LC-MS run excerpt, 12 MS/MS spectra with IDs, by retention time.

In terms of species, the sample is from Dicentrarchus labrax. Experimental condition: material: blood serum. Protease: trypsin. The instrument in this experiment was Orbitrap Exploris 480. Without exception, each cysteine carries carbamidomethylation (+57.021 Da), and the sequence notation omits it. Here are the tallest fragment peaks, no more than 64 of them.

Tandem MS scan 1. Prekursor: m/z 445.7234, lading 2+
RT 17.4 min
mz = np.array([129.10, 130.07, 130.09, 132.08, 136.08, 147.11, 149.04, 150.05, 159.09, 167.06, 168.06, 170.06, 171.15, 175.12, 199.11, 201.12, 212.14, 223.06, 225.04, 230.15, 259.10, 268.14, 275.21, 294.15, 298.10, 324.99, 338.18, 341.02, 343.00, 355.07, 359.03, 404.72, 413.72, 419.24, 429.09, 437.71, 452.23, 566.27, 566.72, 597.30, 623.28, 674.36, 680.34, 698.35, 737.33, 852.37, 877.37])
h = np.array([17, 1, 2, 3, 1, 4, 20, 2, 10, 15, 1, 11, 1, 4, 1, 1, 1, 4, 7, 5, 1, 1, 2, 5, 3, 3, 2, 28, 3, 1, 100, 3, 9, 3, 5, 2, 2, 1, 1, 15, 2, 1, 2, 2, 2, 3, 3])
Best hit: [-17.0265]-QRITDM[+15.9949]K
Probability: 0.90
Runners-up: none close
What each peak is:
y(1) 147.11
y(2) 294.15
b(2) 268.14
b(5) 597.30
y(1)-H2O 129.10
y(1)-NH3 130.09
y(2)-CH4SO 230.15
b(6)-CH4SO 680.34
prec-CH4SO++ 413.72
Probably mixed in: WCHDNGNNYR, charge 3, m/z 445.85; its peaks: y(1) 175.12, y(2) 338.18, y(3) 452.23, y(4) 566.27, y(5) 623.28, y(6) 737.33

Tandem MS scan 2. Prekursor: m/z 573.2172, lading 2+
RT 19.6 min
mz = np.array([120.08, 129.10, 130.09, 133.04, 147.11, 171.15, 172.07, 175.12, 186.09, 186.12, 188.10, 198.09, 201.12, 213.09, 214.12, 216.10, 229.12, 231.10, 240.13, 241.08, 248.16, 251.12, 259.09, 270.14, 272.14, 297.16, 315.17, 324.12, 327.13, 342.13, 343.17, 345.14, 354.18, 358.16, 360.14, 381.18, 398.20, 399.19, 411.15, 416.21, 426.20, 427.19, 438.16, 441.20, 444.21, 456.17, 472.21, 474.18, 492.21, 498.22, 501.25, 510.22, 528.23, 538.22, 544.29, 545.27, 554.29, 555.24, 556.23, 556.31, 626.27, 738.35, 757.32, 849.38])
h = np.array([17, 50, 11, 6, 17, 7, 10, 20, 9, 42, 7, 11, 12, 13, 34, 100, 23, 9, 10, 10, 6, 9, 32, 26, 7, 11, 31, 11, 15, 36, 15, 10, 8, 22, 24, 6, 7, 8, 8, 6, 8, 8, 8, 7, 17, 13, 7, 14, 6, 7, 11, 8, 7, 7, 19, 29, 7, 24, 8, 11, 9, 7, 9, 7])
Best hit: NGGCMQYCR
Probability: 0.90
Runners-up: none close
What each peak is:
y(1) 175.12
y(3) 498.22
y(4) 626.27
y(5) 757.32
b(2) 172.07
imm(C(cam)) 133.04

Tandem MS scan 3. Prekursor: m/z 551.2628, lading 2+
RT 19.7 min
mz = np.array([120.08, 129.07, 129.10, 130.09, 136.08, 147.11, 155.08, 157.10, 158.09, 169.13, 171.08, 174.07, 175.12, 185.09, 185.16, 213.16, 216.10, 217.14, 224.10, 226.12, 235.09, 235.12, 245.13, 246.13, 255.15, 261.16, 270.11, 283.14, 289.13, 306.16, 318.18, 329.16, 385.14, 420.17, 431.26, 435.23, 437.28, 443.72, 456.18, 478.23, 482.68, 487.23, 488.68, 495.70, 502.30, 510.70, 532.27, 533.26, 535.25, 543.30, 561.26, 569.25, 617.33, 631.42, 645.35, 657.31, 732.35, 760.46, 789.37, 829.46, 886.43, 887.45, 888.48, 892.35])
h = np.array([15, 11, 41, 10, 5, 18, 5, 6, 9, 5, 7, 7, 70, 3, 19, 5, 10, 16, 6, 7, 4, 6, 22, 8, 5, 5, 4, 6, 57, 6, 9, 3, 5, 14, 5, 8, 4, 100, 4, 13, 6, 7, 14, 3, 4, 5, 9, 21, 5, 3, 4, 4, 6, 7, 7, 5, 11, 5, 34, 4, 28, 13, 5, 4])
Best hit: AGSPGDDALGNK
Probability: 0.99
Runners-up: none close
What each peak is:
y(1) 147.11
y(2) 261.16
y(3) 318.18
y(4) 431.26
y(5) 502.30
y(6) 617.33
y(7) 732.35
y(8) 789.37
y(9) 886.43
y(9)++ 443.72
y(10)++ 487.23
b(2) 129.07
b(3) 216.10
y(1)-H2O 129.10
y(1)-NH3 130.09
y(10)-H2O++ 478.23
internal-PGD 270.11
internal-PGDD 385.14
internal-PGDDA 456.18
internal-PGDDAL 569.25

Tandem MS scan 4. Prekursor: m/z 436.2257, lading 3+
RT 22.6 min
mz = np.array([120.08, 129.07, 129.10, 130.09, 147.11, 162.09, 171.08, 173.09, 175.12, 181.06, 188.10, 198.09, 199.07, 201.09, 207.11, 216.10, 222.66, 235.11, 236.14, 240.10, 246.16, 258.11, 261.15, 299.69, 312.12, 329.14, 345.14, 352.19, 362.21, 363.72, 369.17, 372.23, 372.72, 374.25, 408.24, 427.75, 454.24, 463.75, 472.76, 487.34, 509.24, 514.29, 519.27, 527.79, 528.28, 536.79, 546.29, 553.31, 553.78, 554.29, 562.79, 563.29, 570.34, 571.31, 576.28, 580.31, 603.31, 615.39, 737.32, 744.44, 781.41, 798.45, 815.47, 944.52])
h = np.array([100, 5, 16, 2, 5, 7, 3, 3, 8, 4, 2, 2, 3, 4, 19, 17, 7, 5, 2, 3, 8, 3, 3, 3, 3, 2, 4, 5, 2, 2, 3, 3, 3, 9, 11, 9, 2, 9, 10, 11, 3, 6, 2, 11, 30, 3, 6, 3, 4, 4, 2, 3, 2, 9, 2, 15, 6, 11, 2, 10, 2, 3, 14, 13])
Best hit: TNVRVPMM[+15.9949]TNK
Probability: 0.85
Runners-up: TNVRVPM[+15.9949]MTNK (confidence 0.05)
The fragments leave the site open.
What each peak is (first sequence):
y(1) 147.11
y(2) 261.15
y(3) 362.21
y(4) 509.24
y(6) 737.32
y(6)++ 369.17
y(9)++ 546.29
y(10)++ 603.31
b(2) 216.10
b(4)++ 236.14
b(5) 570.34
y(1)-H2O 129.10
y(1)-NH3 130.09
y(3)-NH3++ 173.09
y(5)-CH4SO 576.28
y(9)-CH4SO++ 514.29
y(10)-CH4SO++ 571.31
b(2)-H2O 198.09
b(2)-NH3 199.07
b(4)-NH3 454.24
b(5)-NH3 553.31
b(7)-NH3 781.41
a(2) 188.10
Probably mixed in: FSQEAEQLKAR, charge 3, m/z 436.23; its peaks: y(1) 175.12, b(2) 235.11, y(2) 246.16, y(3) 374.25, y(4) 487.34, y(5) 615.39, y(6) 744.44, y(7) 815.47, y(8) 944.52

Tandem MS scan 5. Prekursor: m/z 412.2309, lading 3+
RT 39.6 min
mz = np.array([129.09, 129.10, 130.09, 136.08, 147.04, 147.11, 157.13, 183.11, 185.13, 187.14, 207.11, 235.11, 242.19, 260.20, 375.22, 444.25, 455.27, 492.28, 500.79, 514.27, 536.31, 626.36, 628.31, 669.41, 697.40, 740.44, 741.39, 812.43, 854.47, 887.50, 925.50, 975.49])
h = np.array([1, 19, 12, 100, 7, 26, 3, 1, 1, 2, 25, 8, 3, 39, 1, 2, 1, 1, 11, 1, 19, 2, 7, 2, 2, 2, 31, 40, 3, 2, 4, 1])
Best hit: YALNRIEDIK
Probability: 0.99
Runners-up: none close
What each peak is:
y(1) 147.11
y(2) 260.20
y(3) 375.22
y(7) 887.50
y(7)++ 444.25
y(8)++ 500.79
y(9)++ 536.31
b(2) 235.11
b(8) 975.49
y(1)-H2O 129.10
y(1)-NH3 130.09
y(2)-H2O 242.19
y(8)-NH3++ 492.28
a(2) 207.11
internal-AL-CO 157.13
internal-AL 185.13
internal-ALNR 455.27
imm(Y) 136.08

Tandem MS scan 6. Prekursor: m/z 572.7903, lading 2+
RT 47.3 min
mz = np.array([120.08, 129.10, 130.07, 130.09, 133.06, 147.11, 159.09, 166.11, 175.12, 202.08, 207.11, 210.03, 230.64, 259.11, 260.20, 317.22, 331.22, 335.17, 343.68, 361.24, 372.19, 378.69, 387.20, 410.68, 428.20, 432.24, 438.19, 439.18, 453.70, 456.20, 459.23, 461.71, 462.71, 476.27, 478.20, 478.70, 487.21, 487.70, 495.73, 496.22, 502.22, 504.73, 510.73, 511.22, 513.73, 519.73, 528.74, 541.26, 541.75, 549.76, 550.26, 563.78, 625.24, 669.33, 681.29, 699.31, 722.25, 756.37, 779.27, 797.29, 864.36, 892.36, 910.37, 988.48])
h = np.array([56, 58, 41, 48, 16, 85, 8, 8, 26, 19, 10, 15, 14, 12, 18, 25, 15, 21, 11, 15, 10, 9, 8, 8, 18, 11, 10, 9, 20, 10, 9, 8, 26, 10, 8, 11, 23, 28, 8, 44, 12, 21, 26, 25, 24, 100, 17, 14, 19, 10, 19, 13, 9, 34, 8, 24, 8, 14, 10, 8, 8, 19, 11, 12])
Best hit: [-17.0265]-QLFSPEERR
Probability: 0.95
Runners-up: none close
What each peak is:
y(1) 175.12
y(2) 331.22
y(5)++ 343.68
y(6)++ 387.20
b(3) 372.19
b(4) 459.23
y(5)-NH3 669.33
y(5)-NH3++ 335.17
y(6)-NH3 756.37
y(6)-NH3++ 378.69
b(2)-H2O 207.11
prec-H2O++ 563.78
imm(F) 120.08

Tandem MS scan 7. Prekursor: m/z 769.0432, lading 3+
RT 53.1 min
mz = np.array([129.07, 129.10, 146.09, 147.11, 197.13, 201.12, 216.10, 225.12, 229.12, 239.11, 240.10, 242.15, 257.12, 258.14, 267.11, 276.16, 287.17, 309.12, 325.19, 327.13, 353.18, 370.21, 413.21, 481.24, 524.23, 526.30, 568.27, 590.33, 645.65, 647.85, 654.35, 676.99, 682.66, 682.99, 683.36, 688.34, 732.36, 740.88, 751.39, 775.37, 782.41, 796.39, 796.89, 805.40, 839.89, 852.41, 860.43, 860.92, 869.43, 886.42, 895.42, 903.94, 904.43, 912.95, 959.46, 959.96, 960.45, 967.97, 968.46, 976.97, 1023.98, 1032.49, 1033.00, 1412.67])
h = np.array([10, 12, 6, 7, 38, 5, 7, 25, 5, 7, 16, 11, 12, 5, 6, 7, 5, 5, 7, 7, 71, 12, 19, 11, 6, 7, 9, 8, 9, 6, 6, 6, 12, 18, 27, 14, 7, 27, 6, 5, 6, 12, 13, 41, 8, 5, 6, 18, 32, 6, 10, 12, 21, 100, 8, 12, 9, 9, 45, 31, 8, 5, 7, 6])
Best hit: [-17.0265]-QLQQSQEDADRLQQQLHEK
Probability: 0.99
Runners-up: none close
What each peak is:
y(1) 147.11
y(2) 276.16
y(3) 413.21
y(4) 526.30
y(5) 654.35
y(6) 782.41
y(9)++ 590.33
y(10)++ 647.85
y(11)++ 683.36
y(12)++ 740.88
y(13)++ 805.40
y(14)++ 869.43
y(15)++ 912.95
y(16)++ 976.97
b(2) 225.12
b(3) 353.18
b(4) 481.24
b(5) 568.27
y(1)-H2O 129.10
y(2)-H2O 258.14
y(12)-NH3++ 732.36
y(13)-H2O++ 796.39
y(13)-NH3++ 796.89
y(14)-H2O++ 860.43
y(14)-NH3++ 860.92
y(15)-H2O++ 903.94
y(15)-NH3++ 904.43
y(16)-H2O++ 967.97
y(16)-NH3++ 968.46
y(17)-NH3++ 1032.49
a(2) 197.13
a(3) 325.19
internal-QS 216.10
internal-HE-CO 239.11
internal-LQ 242.15
internal-QQ 257.12
internal-HE 267.11
internal-LQQ 370.21
y(17)-NH3++ M+1 1033.00

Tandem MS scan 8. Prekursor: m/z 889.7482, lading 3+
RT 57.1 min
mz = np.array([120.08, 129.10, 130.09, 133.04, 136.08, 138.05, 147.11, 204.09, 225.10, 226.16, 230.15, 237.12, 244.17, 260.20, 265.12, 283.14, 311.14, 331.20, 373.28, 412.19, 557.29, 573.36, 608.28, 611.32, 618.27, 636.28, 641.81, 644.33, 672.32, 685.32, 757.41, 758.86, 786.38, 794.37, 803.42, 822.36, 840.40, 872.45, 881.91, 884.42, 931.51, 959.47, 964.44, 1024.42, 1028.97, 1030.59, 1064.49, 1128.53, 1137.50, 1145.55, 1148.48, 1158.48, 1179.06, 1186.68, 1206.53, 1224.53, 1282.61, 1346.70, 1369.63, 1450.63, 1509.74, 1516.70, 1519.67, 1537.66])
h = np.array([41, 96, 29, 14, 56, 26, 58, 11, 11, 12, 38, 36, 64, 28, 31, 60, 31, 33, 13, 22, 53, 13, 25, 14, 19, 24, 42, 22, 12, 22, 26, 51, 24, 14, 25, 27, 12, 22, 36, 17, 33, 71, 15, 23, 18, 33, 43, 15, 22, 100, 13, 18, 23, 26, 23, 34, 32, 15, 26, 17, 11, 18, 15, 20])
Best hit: FYTKAECEEYCGVVKDDAELLK
Probability: 0.99
Runners-up: none close
What each peak is:
y(1) 147.11
y(2) 260.20
y(3) 373.28
y(5) 573.36
y(7) 803.42
y(8) 931.51
y(9) 1030.59
y(11) 1186.68
y(12) 1346.70
y(13) 1509.74
y(15)++ 884.42
y(16)++ 964.44
y(17)++ 1028.97
y(18)++ 1064.49
y(19)++ 1128.53
y(20)++ 1179.06
b(2) 311.14
b(3) 412.19
b(5) 611.32
b(9) 1158.48
y(1)-H2O 129.10
y(1)-NH3 130.09
y(7)-NH3 786.38
a(2) 283.14
imm(F) 120.08
imm(C(cam)) 133.04
imm(Y) 136.08

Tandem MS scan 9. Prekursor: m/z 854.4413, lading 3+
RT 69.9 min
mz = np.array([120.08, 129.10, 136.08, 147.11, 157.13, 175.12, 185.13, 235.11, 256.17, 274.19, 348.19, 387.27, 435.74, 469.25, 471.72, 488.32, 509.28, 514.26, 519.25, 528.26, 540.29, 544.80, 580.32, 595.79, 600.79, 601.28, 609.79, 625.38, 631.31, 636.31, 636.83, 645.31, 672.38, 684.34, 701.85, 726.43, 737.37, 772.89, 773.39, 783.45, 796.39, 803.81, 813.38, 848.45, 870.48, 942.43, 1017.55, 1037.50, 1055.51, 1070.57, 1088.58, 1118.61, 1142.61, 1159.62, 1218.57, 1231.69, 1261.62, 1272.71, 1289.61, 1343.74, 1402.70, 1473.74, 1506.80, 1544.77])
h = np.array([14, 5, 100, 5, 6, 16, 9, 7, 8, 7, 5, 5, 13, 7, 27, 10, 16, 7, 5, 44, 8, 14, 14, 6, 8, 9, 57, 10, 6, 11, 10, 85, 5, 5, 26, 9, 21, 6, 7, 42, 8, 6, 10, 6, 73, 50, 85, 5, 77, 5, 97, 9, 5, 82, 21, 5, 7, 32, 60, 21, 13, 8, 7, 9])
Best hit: RSPQAGSEELYALAAFSGTHTIVR
Probability: 0.99
Runners-up: none close
What each peak is:
y(1) 175.12
y(2) 274.19
y(3) 387.27
y(4) 488.32
y(5) 625.38
y(6) 726.43
y(7) 783.45
y(8) 870.48
y(8)++ 435.74
y(9) 1017.55
y(9)++ 509.28
y(10) 1088.58
y(10)++ 544.80
y(11) 1159.62
y(11)++ 580.32
y(12) 1272.71
y(13) 1343.74
y(14) 1506.80
b(4) 469.25
b(5) 540.29
b(7) 684.34
b(8) 813.38
b(9) 942.43
b(9)++ 471.72
b(10) 1055.51
b(10)++ 528.26
b(11) 1218.57
b(11)++ 609.79
b(12) 1289.61
b(12)++ 645.31
b(13) 1402.70
b(13)++ 701.85
b(14) 1473.74
b(14)++ 737.37
b(15) 1544.77
b(15)++ 772.89
b(20)++ 1037.50
y(10)-H2O 1070.57
b(10)-H2O++ 519.25
b(11)-H2O++ 600.79
b(11)-NH3++ 601.28
b(12)-H2O++ 636.31
a(12) 1261.62
prec-H2O+++ 848.45
internal-AL-CO 157.13
internal-AL 185.13
internal-YA 235.11
internal-ALA 256.17
internal-LYA 348.19
imm(F) 120.08
imm(Y) 136.08
b(15)++ M+1 773.39

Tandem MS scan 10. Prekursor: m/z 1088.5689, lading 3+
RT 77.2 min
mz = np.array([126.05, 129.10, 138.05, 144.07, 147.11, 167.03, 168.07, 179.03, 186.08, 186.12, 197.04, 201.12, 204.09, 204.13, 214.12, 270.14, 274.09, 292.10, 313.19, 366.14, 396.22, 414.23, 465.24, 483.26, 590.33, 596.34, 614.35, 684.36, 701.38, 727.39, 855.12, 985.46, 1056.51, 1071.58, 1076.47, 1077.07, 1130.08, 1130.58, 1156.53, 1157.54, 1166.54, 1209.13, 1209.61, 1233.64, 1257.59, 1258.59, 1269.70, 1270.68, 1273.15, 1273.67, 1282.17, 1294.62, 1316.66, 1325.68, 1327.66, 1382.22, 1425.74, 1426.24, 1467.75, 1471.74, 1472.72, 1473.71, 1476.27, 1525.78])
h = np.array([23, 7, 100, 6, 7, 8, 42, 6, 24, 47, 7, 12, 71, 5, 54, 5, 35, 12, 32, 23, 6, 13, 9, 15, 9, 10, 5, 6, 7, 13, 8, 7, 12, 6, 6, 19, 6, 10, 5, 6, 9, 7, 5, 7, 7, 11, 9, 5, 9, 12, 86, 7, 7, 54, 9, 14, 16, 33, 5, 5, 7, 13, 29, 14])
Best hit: NVVTSLSPPTDLRVESSPDTGALTVHWVASK
Probability: 0.90
Runners-up: none close
What each peak is:
y(1) 147.11
y(5) 590.33
y(6) 727.39
y(12) 1269.70
y(20)++ 1077.07
y(23)++ 1233.64
y(24)++ 1282.17
y(25)++ 1325.68
y(26)++ 1382.22
y(27)++ 1425.74
y(28)++ 1476.27
y(29)++ 1525.78
b(2) 214.12
b(3) 313.19
b(4) 414.23
b(6) 614.35
b(7) 701.38
y(1)-H2O 129.10
y(24)-H2O++ 1273.15
y(25)-H2O++ 1316.66
y(28)-NH3++ 1467.75
b(4)-H2O 396.22
b(5)-H2O 483.26
b(6)-H2O 596.34
b(7)-NH3 684.36
b(28)-NH3++ 1471.74
a(2) 186.12
internal-VT 201.12
y(27)++ M+1 1426.24

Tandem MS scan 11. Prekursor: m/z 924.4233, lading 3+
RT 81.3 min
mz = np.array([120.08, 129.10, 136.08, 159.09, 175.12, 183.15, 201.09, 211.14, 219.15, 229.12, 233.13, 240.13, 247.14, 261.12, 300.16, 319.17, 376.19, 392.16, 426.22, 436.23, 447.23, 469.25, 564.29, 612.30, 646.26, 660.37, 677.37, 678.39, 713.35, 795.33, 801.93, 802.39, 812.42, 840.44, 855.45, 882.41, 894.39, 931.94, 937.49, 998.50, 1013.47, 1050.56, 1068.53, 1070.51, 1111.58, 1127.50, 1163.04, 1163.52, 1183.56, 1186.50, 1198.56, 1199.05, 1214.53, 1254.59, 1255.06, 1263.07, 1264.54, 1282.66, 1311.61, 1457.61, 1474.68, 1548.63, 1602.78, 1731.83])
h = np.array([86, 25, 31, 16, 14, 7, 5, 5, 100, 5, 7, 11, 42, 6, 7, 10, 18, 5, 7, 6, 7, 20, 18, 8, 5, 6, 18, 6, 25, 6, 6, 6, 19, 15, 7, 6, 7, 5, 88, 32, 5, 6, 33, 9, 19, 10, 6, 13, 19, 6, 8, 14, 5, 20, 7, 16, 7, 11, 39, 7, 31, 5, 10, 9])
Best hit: FVEAANNYMEKYGADMPYIQNFR
Probability: 0.99
Runners-up: none close
What each peak is:
y(1) 175.12
y(3) 436.23
y(4) 564.29
y(5) 677.37
y(6) 840.44
y(7) 937.49
y(7)++ 469.25
y(8) 1068.53
y(9) 1183.56
y(10) 1254.59
y(11) 1311.61
y(12) 1474.68
y(13) 1602.78
y(14) 1731.83
y(15)++ 931.94
y(16)++ 1013.47
y(18)++ 1127.50
y(19)++ 1163.04
y(20)++ 1198.56
y(21)++ 1263.07
b(2) 247.14
b(3) 376.19
b(4) 447.23
a(2) 219.15
internal-EA 201.09
internal-VE 229.12
internal-PY-CO 233.13
internal-PY 261.12
internal-NNY 392.16
imm(F) 120.08
imm(Y) 136.08

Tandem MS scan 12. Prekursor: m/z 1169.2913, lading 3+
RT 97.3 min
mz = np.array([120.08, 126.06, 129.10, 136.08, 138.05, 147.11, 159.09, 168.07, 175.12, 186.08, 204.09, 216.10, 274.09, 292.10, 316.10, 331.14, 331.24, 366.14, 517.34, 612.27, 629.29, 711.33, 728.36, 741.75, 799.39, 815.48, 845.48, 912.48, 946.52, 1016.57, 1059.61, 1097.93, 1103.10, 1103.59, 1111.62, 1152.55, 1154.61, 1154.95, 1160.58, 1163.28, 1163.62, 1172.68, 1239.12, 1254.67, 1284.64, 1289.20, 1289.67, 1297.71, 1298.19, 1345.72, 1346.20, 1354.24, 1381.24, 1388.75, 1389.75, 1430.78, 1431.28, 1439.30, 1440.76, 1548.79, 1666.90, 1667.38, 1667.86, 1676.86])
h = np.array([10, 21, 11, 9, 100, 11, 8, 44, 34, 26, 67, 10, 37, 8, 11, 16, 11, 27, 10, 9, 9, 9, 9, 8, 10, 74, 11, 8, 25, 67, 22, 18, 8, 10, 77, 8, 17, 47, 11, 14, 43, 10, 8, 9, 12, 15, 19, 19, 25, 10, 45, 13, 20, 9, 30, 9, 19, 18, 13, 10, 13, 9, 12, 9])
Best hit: TNQDGLVALSAVDSGLFTLRPTYRDPVTMVLR
Probability: 0.90
Runners-up: none close
What each peak is:
y(1) 175.12
y(7) 815.48
y(19)++ 1111.62
y(23)++ 1297.71
y(24)++ 1354.24
y(25)++ 1389.75
y(26)++ 1439.30
b(2) 216.10
b(6) 629.29
b(7) 728.36
b(8) 799.39
b(9) 912.48
b(13) 1284.64
b(25)++ 1346.20
y(19)-NH3++ 1103.10
y(23)-NH3++ 1289.20
y(24)-NH3++ 1345.72
y(25)-NH3++ 1381.24
y(26)-NH3++ 1430.78
b(6)-NH3 612.27
b(7)-NH3 711.33
prec-H2O+++ 1163.28
prec-NH3+++ 1163.62
imm(F) 120.08
imm(Y) 136.08
y(26)-NH3++ M+1 1431.28